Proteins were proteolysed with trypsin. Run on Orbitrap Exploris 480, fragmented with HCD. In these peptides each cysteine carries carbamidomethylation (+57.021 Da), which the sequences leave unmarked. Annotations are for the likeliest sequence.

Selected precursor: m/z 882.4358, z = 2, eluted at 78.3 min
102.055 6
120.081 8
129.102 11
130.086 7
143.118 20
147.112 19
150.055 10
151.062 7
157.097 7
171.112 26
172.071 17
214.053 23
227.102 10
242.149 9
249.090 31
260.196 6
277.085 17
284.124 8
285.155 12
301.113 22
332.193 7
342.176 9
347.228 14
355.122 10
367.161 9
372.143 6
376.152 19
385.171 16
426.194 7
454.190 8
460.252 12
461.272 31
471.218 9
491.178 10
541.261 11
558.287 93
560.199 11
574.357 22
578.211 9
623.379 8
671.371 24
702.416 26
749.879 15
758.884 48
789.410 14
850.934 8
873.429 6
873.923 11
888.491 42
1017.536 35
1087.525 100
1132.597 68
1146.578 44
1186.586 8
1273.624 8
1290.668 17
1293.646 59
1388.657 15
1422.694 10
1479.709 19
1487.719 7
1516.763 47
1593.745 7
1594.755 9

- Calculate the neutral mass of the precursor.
  1762.857 Da [(m/z − 1.00728) × 2].

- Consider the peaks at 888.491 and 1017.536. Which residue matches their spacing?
  Gap 129.045: glutamate (E), residue mass 129.043.

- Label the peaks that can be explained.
  y1 +K at 147.11 | y2 +I at 260.20 | y3 +S at 347.23 | y4 +N at 461.27 | y5 +I at 574.36 | y6 +Q at 702.42 | y7 +W at 888.49 | y8 +E at 1017.54 | y9 +E at 1146.58 | y10 +F at 1293.65 | y11 +E at 1422.69 | y12 +G at 1479.71 | y13 +N at 1593.75 | b2 +VA at 171.11 | b3 +N at 285.16 | b4 +G at 342.18 | b5 +E at 471.22 | y1-H2O at 129.10 | y1-NH3 at 130.09 | b5-NH3 at 454.19 | a2 at 143.12 | prec-H2O 2+ at 873.43 | prec-NH3 2+ at 873.92 | int(NGE) at 301.11 | Imm-E at 102.06 | Imm-F at 120.08 | y13 13C at 1594.76

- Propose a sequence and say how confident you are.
  VANGEFEEWQINSIK (confidence 99%)
Probable second peptide in the scan: M(+15.99)EVDSVPEELDEISR [z=2] - b2 at 277.09 | b3 at 376.15 | b4 at 491.18 | b5 at 578.21 | y9 at 1087.53 | y10 at 1186.59 | y11 at 1273.62 | y12 at 1388.66 | y13 at 1487.72